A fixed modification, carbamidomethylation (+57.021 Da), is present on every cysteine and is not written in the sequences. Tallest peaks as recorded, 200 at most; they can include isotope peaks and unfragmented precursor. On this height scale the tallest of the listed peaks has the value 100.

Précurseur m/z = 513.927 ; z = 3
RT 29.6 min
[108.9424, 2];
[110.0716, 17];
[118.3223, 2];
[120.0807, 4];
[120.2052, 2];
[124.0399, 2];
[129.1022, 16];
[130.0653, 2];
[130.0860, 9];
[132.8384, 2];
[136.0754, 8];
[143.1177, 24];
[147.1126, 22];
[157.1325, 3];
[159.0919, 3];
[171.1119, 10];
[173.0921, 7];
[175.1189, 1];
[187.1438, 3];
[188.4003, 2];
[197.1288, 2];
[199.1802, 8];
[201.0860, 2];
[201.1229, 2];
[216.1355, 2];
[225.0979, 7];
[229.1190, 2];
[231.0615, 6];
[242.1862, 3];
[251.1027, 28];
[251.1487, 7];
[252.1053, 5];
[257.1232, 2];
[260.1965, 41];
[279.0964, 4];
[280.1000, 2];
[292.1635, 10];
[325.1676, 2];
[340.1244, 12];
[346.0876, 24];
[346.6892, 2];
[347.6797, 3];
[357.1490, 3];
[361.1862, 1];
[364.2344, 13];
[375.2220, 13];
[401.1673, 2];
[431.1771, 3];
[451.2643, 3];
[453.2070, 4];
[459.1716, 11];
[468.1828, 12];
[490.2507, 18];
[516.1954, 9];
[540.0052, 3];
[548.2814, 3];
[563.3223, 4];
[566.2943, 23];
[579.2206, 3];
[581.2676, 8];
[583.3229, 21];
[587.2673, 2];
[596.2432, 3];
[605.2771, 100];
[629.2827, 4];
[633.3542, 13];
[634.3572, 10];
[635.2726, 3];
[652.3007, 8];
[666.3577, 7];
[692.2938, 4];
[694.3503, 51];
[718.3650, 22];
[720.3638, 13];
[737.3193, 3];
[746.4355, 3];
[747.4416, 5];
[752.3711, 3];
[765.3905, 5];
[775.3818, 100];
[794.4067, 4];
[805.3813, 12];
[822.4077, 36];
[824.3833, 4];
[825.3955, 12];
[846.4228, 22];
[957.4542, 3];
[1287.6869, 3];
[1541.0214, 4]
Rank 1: IIHSDQAGLDDDIK (high, 99%)
Calculated monoisotopic mass: 1538.7577 Da
Bond coverage: 11 of 13
Measured neutral mass: 1538.759 Da
Order not fixed by the main ion series: I1-H3
Peak assignments: 605.2771 (y5); 775.3818 (y7); 694.3503 (b6); 260.1965 (y2); 822.4077 (b8); 346.0876 (int(DDD)); 143.1177 (int(GL-28)); 566.2943 (b5); 718.3650 (y6); 147.1126 (y1); 846.4228 (y8); 490.2507 (y4); 110.0716 (immonium H); 129.1022 (y1-18); 364.2344 (b3); 375.2220 (y3); 468.1828 (int(HSDQ)); 805.3813 (b8-17); 340.1244 (int(HSD)); 459.1716 (int(LDDD)); 171.1119 (int(GL)); 130.0860 (y1-17); 199.1802 (a2); 666.3577 (a6); 251.1487 (int(IH)); 225.0979 (int(HS)); 231.0615 (int(DD)); 765.3905 (b7); 453.2070 (int(IHSD)); 347.6797 (b6^2+); 957.4542 (y9-17); 548.2814 (b5-18); 242.1862 (y2-18); 451.2643 (b4); 229.1190 (int(LD)); 587.2673 (y5-18); 257.1232 (int(QAG)); 401.1673 (int(GLDD)); 201.1229 (int(LD-28))

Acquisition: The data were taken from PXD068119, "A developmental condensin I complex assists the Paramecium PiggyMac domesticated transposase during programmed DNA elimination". Sample from Paramecium tetraurelia. The protease here was trypsin. Mass spectrometer: timsTOF Pro 2.